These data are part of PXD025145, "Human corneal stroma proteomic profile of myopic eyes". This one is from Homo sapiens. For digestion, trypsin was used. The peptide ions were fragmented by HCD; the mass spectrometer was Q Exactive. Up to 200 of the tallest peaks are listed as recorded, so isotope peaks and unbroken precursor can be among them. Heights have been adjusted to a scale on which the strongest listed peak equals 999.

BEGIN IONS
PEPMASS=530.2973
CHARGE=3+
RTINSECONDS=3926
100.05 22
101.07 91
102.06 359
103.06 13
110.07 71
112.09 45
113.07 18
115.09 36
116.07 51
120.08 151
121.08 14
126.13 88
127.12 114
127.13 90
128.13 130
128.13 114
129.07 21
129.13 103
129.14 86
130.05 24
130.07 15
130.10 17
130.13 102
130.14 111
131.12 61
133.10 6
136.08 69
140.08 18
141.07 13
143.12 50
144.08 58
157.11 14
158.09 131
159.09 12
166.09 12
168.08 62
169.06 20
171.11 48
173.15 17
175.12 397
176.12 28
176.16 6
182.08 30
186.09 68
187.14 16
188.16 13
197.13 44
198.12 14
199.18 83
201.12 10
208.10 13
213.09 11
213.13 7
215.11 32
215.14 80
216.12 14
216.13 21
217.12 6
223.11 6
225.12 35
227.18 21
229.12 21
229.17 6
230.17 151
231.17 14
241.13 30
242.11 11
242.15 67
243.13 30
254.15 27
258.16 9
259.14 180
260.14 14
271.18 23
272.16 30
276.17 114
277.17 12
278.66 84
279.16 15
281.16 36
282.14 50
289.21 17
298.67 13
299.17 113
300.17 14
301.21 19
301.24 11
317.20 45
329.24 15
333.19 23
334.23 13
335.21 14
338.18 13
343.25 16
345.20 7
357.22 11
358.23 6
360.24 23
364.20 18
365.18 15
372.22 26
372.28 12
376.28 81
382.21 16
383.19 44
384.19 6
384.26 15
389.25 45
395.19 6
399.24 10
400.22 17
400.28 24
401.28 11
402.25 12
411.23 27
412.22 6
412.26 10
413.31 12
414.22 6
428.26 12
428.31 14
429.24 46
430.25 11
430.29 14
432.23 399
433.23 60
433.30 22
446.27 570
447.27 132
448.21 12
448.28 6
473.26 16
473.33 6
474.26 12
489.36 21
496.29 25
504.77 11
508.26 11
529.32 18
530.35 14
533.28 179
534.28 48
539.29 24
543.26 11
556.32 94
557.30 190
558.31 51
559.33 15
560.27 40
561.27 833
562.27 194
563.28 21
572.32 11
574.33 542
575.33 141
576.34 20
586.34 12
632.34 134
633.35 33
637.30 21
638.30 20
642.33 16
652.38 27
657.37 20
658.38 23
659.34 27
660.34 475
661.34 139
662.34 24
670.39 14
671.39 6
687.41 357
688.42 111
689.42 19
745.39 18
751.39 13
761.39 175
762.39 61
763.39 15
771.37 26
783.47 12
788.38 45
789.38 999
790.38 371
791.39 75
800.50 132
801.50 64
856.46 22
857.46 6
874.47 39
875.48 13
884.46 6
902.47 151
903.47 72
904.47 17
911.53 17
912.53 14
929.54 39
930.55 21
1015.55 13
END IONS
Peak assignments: [(789.38, "b5"), (561.27, "b3"), (446.27, "y4"), (574.33, "y5"), (660.34, "b4"), (432.23, "b2"), (175.12, "y1"), (790.38, "b5 M+1"), (102.06, "imm E"), (687.41, "y6"), (562.27, "b3 M+1"), (557.30, "y5-NH3"), (259.14, "y2-NH3"), (533.28, "a3"), (761.39, "a5"), (230.17, "whole tag"), (902.47, "b6"), (575.33, "y5 M+1"), (661.34, "b4 M+1"), (632.34, "a4"), (447.27, "y4 M+1"), (800.50, "y7"), (158.09, "y1-NH3"), (128.13, "tag reporter"), (128.13, "tag reporter"), (127.12, "tag reporter"), (276.17, "y2"), (299.17, "internal-IQG"), (130.14, "tag reporter"), (688.42, "y6 M+1"), (129.13, "tag reporter"), (130.13, "tag reporter"), (556.32, "y5-H2O"), (101.07, "imm Q"), (127.13, "tag reporter"), (126.13, "tag reporter"), (129.14, "tag reporter"), (278.66, "y5-H2O 2+"), (199.18, "internal-II-CO"), (215.14, "internal-LT"), (791.39, "b5 M+2"), (903.47, "b6 M+1"), (186.09, "internal-QG"), (242.15, "internal-IQ"), (801.50, "y7 M+1"), (762.39, "a5 M+1"), (433.23, "b2 M+1"), (558.31, "y5-NH3 M+1"), (143.12, "internal-GL-CO"), (534.28, "a3 M+1"), (171.11, "internal-GL"), (429.24, "y4-NH3"), (317.20, "b1"), (112.09, "imm R-NH3"), (389.25, "y3"), (197.13, "internal-LT-H2O"), (874.47, "a6"), (929.54, "y8"), (225.12, "internal-EI-H2O"), (633.35, "a4 M+1"), (272.16, "internal-GLT"), (243.13, "internal-EI"), (176.12, "y1 M+1"), (254.15, "internal-GLT-H2O"), (771.37, "b5-H2O"), (372.22, "y3-NH3"), (662.34, "b4 M+2"), (930.55, "y8 M+1"), (563.28, "b3 M+2"), (227.18, "internal-II"), (229.12, "internal-EV"), (576.34, "y5 M+2"), (689.42, "y6 M+2"), (911.53, "y8-H2O"), (400.22, "internal-QGLT"), (904.47, "b6 M+2"), (289.21, "a1"), (187.14, "internal-LT-CO"), (642.33, "b4-H2O"), (763.39, "a5 M+2"), (279.16, "y5-H2O 2+ M+1"), (670.39, "y6-NH3"), (260.14, "y2-NH3 M+1"), (300.17, "internal-IQG M+1"), (912.53, "y8-H2O M+1"), (231.17, "whole tag M+1"), (157.11, "y1-H2O"), (103.06, "imm E M+1"), (875.48, "a6 M+1"), (1015.55, "b7"), (428.26, "y4-H2O"), (783.47, "y7-NH3"), (277.17, "y2 M+1"), (543.26, "b3-H2O"), (430.25, "y4-NH3 M+1"), (201.12, "internal-EV-CO"), (412.26, "internal-IIQG"), (258.16, "y2-H2O"), (448.28, "y4 M+2"), (671.39, "y6-NH3 M+1"), (884.46, "b6-H2O"), (414.22, "b2-H2O")]
Match: [TMT6plex]-SDEVEIIQGLTR
Probability: 0.99
PTMs: a TMT 6/10/11-plex tag on the N-terminus
Elemental formula: C65[13C]4H118N17[15N]O24
Intensity explained: 83%
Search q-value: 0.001
Organism: Homo sapiens
Measured neutral mass: 1587.870 Da
Residues the ladder does not order: none